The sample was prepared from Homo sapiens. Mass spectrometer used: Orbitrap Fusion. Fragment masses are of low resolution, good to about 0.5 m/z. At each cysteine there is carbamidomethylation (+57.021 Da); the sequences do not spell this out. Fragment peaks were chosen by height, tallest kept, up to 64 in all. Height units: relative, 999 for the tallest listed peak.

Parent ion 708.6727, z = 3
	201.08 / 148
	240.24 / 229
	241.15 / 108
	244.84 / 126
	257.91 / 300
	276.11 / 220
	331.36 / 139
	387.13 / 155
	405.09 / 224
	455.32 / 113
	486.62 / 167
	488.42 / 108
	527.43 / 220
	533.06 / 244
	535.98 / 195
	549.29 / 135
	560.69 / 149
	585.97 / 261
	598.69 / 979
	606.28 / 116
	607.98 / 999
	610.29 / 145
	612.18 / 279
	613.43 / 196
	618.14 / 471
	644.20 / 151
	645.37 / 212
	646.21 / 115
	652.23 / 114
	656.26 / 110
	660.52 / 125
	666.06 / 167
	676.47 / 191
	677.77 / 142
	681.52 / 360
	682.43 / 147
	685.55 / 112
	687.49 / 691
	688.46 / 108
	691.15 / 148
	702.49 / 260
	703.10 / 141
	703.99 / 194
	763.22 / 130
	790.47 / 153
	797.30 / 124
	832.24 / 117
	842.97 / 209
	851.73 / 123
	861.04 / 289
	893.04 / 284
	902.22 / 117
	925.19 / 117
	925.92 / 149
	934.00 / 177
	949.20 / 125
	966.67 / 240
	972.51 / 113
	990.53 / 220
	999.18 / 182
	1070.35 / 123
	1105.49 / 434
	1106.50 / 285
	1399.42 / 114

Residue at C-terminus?
It is lysine (K).

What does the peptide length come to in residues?
It has 17 residues.

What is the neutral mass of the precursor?
Subtract 1.00728 from the m/z and multiply the result by 3: 2122.996 Da.

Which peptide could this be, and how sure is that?
KEEEKM[Oxidation]EVDEAEKKEEK
Probability: 0.99
Close rivals: none

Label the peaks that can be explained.
276.11	y2
405.09	y3
533.06	y4
790.47	y6
990.53	y8
1105.49	y9
934.00	y15 2+
666.06	y16 3+
257.91	b2
644.20	b5
902.22	b7-H2O
763.22	a6
387.13	b3 or y3-H2O
1106.50	y9 13C

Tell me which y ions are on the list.
y2, y3, y4, y6, y8, y9, y15 and y16.

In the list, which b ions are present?
b2 and b5.

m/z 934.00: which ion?
m/z 934.00 = y15 2+; the last 15 residues (EEKMEVDEAEKKEEK), charge 2+.